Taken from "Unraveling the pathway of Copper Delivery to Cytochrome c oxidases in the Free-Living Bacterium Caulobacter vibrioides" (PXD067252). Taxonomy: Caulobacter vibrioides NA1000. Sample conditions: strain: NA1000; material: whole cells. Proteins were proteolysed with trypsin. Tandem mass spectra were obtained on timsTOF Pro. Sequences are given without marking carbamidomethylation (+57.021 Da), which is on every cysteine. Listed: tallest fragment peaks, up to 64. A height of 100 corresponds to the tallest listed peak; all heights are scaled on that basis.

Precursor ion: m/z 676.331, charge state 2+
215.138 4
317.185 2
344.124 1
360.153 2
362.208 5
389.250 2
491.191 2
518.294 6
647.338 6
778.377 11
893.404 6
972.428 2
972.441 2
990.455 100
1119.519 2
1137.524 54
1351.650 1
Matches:
* TLFPDMEETLR, probability 0.99
Molecular formula: C59H94N14O20S
Theoretical neutral mass: 1350.6490 Da
Backbone bonds with an ion: 7 of 10
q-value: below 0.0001
Observed mass: 1350.647 Da
Order not shown by the fragments: T1-L2, T9-R11
Peak assignments: b2 at 215.138, int FPD at 360.153, b3 at 362.208, y3 at 389.250, y4 at 518.294, y5 at 647.338, y6 at 778.377, y7 at 893.404, y8-H2O at 972.441, y8 at 990.455, y9-H2O at 1119.519, y9 at 1137.524, parent at 1351.650